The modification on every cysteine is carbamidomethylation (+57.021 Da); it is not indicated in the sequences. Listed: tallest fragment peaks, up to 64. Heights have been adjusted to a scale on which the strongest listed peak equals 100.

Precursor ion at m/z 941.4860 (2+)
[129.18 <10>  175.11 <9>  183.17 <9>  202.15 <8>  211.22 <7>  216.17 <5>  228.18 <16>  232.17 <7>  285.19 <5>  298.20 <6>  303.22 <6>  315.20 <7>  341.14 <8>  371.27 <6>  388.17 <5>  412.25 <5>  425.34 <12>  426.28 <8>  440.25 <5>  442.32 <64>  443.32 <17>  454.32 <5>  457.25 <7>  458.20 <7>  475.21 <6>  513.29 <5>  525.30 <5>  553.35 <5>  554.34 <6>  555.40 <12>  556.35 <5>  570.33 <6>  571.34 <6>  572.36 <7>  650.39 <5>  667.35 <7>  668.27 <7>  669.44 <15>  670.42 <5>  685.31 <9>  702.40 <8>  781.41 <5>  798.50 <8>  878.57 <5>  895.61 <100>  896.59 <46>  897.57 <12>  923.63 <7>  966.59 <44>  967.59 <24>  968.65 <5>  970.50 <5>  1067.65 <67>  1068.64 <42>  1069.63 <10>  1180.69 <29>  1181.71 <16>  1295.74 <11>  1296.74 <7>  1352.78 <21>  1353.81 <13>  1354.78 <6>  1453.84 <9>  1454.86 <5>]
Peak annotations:
- y1, 175.11
- y2, 232.17
- y4, 442.32
- y5, 555.40
- y6, 669.44
- y8, 895.61
- y9, 966.59
- y10, 1067.65
- y11, 1180.69
- y12, 1295.74
- y13, 1352.78
- y14, 1453.84
- b2, 228.18
- b3, 315.20
- b7, 702.40
- y4-NH3, 425.34
- y7-NH3, 781.41
- y8-NH3, 878.57
- y10-H2O++, 525.30
- b2-NH3, 211.22
- b3-NH3, 298.20
- b4-NH3, 412.25
- b5-NH3, 513.29
- b6-NH3, 570.33
- b7-NH3, 685.31
- b10-NH3, 970.50
- y4 M+1, 443.32
- y5 M+1, 556.35
- y6 M+1, 670.42
- y8 M+1, 896.59
- y9 M+1, 967.59
- y10 M+1, 1068.64
- y11 M+1, 1181.71
- y12 M+1, 1296.74
- y13 M+1, 1353.81
- y14 M+1, 1454.86
Best match: LNSNTGDITAPENIPLGR
Posterior probability: 0.99
PTMs: none
Theoretical neutral mass: 1880.9592 Da
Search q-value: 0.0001
Source protein: Uncharacterized protein (A0A913X7I8)
Position in protein: 3361-3378
Organism: Exaiptasia diaphana
Neutral mass: 1880.957 Da

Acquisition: Organism: Exaiptasia diaphana. The sample: material: host tissue fraction (symbionts removed). Protease: trypsin. For these measurements the instrument was Orbitrap Fusion Lumos and fragmentation was done by HCD. Fragment m/z values are accurate only to about 0.5.